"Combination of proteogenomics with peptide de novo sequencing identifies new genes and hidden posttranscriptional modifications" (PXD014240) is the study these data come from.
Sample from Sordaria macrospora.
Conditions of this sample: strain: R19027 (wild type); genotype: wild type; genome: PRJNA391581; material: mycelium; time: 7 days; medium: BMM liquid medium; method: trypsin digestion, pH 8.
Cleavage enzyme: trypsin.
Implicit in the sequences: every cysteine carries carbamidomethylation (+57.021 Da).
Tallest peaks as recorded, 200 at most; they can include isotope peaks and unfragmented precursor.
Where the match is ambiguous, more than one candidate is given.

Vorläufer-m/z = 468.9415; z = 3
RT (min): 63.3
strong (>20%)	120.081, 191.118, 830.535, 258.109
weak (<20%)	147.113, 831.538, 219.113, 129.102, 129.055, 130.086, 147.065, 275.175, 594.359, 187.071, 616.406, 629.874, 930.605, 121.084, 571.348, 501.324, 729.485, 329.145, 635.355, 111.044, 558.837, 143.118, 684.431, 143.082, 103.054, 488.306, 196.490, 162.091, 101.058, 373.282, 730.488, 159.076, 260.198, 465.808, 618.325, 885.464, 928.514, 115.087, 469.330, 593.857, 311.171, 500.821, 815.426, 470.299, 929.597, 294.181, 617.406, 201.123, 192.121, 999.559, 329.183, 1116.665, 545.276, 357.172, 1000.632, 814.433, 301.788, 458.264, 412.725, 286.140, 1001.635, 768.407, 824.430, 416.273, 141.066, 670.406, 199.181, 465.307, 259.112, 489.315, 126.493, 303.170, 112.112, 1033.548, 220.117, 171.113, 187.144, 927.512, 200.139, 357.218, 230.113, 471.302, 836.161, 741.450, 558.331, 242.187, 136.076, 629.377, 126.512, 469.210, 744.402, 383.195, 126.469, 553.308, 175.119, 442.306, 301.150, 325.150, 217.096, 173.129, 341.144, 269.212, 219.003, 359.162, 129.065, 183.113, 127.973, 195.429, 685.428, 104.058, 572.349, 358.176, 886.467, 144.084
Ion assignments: 147.113 y(1), 260.198 y(2), 373.282 y(3), 187.144 y(3) 2+, 488.306 y(4), 616.406 y(5), 729.485 y(6), 830.535 y(7), 929.597 y(8), 465.307 y(8) 2+, 1000.632 y(9), 500.821 y(9) 2+, 558.331 y(10) 2+, 593.857 y(11) 2+, 629.377 y(12) 2+, 219.113 b(2), 129.102 y(1)-H2O, 130.086 y(1)-NH3, 242.187 y(2)-H2O, 470.299 y(4)-H2O, 191.118 a(2), 115.087 internal AA-CO, 143.082 internal AA, 143.118 internal AV-CO, 159.076 internal AD-CO, 171.113 internal AV, 173.129 internal VT-CO, 183.113 internal VT-H2O, 187.071 internal AD, 201.123 internal VT, 258.109 internal AAD, 286.140 internal DAV, 329.145 internal AADA, 442.306 internal VTLK, 458.264 internal TLKD, 120.081 imm(F), 121.084 imm(F) isotope, 144.084 internal AA isotope, 192.121 a(2) isotope, 220.117 b(2) isotope, 259.112 internal AAD isotope, 471.302 y(4)-H2O isotope, 617.406 y(5) isotope, 730.488 y(6) isotope, 831.538 y(7) isotope, 1001.635 y(9) isotope
Interpretation: FAADAVTLKDIIK
Assignment confidence: secure
Competing matches: none found
Modified residues: none
Monoisotopic mass: 1403.8024 Da
Intensity explained: 69%
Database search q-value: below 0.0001
From protein: Transaldolase (SMACR_05032, A0A8S9A325)
Location: 307-319
Neutral mass: 1403.803 Da